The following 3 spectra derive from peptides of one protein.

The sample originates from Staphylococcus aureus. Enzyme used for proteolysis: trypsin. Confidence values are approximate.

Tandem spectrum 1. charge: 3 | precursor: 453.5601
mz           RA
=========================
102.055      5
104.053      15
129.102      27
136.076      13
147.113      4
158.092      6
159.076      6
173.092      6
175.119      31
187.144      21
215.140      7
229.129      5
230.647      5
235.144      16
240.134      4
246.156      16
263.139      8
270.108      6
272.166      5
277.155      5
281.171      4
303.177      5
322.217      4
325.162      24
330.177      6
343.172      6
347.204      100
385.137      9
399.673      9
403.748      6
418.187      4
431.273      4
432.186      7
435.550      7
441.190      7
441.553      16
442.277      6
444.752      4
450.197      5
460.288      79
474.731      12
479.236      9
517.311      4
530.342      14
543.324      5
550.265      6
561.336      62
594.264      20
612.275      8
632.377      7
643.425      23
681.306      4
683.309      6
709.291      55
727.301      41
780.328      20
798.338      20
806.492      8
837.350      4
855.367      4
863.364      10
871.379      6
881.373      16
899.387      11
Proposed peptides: {"EGRPGDDATLTAR": "99%"}
Peak assignments: y1 at 175.119, y2 at 246.156, y3 at 347.204, y4 at 460.288, y4++ at 230.647, y5 at 561.336, y5++ at 281.171, y6 at 632.377, b3 at 343.172, b6 at 612.275, b7 at 727.301, b8 at 798.338, b8++ at 399.673, b9 at 899.387, b9++ at 450.197, y1-NH3 at 158.092, y2-NH3 at 229.129, y3-NH3 at 330.177, y4-H2O at 442.277, y5-H2O at 543.324, y5-H2O++ at 272.166, b3-H2O at 325.162, b5-H2O at 479.236, b6-H2O at 594.264, b7-H2O at 709.291, b8-H2O at 780.328, b9-H2O at 881.373, b9-H2O++ at 441.190, a1 at 102.055, a2 at 159.076, internal AT at 173.092, internal TL-CO at 187.144, internal TL at 215.140, internal PGD at 270.108, internal PGDD at 385.137

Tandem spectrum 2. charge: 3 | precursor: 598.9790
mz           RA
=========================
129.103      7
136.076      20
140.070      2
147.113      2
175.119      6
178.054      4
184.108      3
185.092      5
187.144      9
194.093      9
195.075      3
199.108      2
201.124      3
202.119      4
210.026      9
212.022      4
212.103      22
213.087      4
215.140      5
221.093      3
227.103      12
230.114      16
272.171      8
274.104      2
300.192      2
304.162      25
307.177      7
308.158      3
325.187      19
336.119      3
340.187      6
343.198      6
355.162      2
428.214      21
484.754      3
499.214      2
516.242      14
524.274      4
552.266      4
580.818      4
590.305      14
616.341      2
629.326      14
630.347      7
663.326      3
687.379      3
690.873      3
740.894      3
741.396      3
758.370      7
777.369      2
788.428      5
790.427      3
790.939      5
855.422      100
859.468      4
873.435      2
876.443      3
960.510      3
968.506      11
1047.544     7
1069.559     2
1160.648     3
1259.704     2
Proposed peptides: {"YGDTVVLSTATASKEPR": "99%"}
Peak assignments: y1 at 175.119, y2 at 272.171, y5 at 616.341, y6 at 687.379, y7 at 788.428, y8 at 859.468, y9 at 960.510, y10 at 1047.544, y10++ at 524.274, y11++ at 580.818, y12 at 1259.704, y12++ at 630.347, b2 at 221.093, b3 at 336.119, imm(Y) at 136.076
Probably co-isolated: QTIPELPDER (2+, m/z 599.31): b2 at 230.114, y2 at 304.162, b3 at 343.198, y4 at 516.242, y5 at 629.326, y6 at 758.370, y7 at 855.422, y8 at 968.506, y9 at 1069.559

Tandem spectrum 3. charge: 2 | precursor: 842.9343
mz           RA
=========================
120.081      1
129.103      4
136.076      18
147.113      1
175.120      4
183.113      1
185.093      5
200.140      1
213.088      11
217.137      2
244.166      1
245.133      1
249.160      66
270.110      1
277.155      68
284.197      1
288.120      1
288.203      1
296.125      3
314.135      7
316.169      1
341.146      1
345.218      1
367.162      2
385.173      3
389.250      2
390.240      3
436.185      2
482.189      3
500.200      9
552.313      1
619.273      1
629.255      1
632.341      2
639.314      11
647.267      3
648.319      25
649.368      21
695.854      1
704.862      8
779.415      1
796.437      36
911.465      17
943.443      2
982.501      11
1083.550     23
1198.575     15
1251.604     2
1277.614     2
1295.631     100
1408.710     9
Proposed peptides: {"YIIPDTADFPYTIR": "99%"}
Peak assignments: y1 at 175.120, y2 at 288.203, y3 at 389.250, y4 at 552.313, y5 at 649.368, y6 at 796.437, y7 at 911.465, y8 at 982.501, y9 at 1083.550, y10 at 1198.575, y11 at 1295.631, y11++ at 648.319, y12 at 1408.710, y12++ at 704.862, b2 at 277.155, b3 at 390.240, y5-NH3 at 632.341, y6-NH3 at 779.415, y11-H2O at 1277.614, y11-H2O++ at 639.314, y12-H2O++ at 695.854, a2 at 249.160, internal PD-CO at 185.093, internal PD at 213.088, internal DTA-H2O at 270.110, internal DTA at 288.120, internal PDT-H2O at 296.125, internal PDT at 314.135, internal PDTA at 385.173, internal PDTAD at 500.200, internal PDTADF at 647.267, imm(F) at 120.081, imm(Y) at 136.076

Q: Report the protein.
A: Polyribonucleotide nucleotidyltransferase (pnp, Q99UJ8).

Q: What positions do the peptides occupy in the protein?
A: YGDTVVLSTATASKEPR (36-52), EGRPGDDATLTAR (81-93), YIIPDTADFPYTIR (417-430).

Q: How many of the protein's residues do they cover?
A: 44 of the 698 residues, or 6%.